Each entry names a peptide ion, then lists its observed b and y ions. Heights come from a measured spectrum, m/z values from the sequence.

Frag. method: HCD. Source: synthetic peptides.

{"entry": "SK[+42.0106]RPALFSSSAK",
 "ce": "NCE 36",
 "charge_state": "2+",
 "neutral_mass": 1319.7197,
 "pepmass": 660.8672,
 "ions": [[147.113, 999, "y1+"], [218.150, 370, "y2+"], [258.145, 260, "b2+"], [305.182, 250, "y3+"], [392.214, 100, "y4+"], [414.246, 390, "b3+"], [421.748, 240, "b7++"], [465.264, 90, "b8++"], [479.246, 100, "y5+"], [582.336, 100, "b5+"], [626.314, 80, "y6+"], [695.420, 450, "b6+"], [842.488, 240, "b7+"], [907.488, 300, "y9+"], [929.520, 130, "b8+"], [1016.552, 80, "b9+"], [1103.584, 290, "b10+"], [1174.621, 110, "b11+"]]}

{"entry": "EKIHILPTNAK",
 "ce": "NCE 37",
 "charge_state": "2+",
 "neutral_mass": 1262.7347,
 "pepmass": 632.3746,
 "ions": [[147.113, 280, "y1+"], [218.150, 220, "y2+"], [258.145, 150, "b2+"], [332.193, 180, "y3+"], [371.229, 310, "b3+"], [433.241, 110, "y4+"], [447.264, 280, "y8++"], [503.806, 30, "y9++"], [508.288, 180, "b4+"], [530.293, 999, "y5+"], [567.853, 20, "y10++"], [621.372, 170, "b5+"], [643.377, 579, "y6+"], [734.456, 140, "b6+"], [756.461, 300, "y7+"], [893.520, 250, "y8+"], [932.556, 20, "b8+"], [1006.604, 60, "y9+"], [1046.599, 20, "b9+"], [1117.636, 10, "b10+"]]}

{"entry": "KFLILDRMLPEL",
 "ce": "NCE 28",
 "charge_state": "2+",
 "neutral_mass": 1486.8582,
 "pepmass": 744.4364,
 "ions": [[132.102, 20, "y1+"], [261.145, 10, "y2+"], [276.171, 110, "b2+"], [358.197, 999, "y3+"], [389.255, 120, "b3+"], [471.281, 50, "y4+"], [502.339, 140, "b4+"], [509.299, 30, "b8++"], [565.841, 160, "b9++"], [614.368, 120, "b10++"], [615.423, 50, "b5+"], [678.889, 320, "b11++"], [730.450, 40, "b6+"], [758.423, 90, "y6+"], [873.450, 140, "y7+"], [886.551, 20, "b7+"], [986.534, 280, "y8+"], [1017.591, 50, "b8+"], [1099.618, 250, "y9+"], [1130.675, 669, "b9+"], [1212.702, 270, "y10+"], [1359.771, 160, "y11+"]]}

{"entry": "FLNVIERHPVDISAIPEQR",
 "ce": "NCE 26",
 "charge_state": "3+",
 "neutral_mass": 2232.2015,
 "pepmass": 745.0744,
 "ions": [[261.160, 200, "b2+"], [303.178, 400, "y2+"], [375.203, 400, "b3+"], [529.273, 999, "y4+"], [603.343, 599, "b10++"], [612.833, 400, "y11++"], [642.357, 200, "y5+"], [660.857, 999, "b11++"], [713.394, 400, "y6+"], [717.399, 599, "b12++"], [759.413, 400, "y13++"], [760.915, 400, "b13++"], [796.433, 400, "b14++"], [800.426, 799, "y7+"], [823.934, 400, "y14++"], [852.975, 599, "b15++"], [880.476, 999, "y15++"], [913.510, 400, "y8+"], [930.010, 400, "y16++"], [987.032, 999, "y17++"], [1009.558, 599, "b8+"], [1028.537, 599, "y9+"]]}

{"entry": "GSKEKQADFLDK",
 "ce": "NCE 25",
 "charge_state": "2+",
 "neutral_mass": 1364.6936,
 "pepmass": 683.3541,
 "ions": [[147.113, 428, "y1+"], [262.140, 714, "y2+"], [273.156, 285, "b3+"], [375.224, 143, "y3+"], [402.198, 428, "b4+"], [522.292, 999, "y4+"], [530.293, 285, "b5+"], [610.301, 714, "b11++"], [611.327, 428, "y10++"], [637.319, 143, "y5+"], [658.352, 143, "b6+"], [708.356, 285, "y6+"], [836.415, 571, "y7+"], [844.416, 714, "b8+"], [964.510, 428, "y8+"], [991.484, 143, "b9+"], [1093.552, 428, "y9+"], [1104.568, 428, "b10+"], [1219.595, 571, "b11+"]]}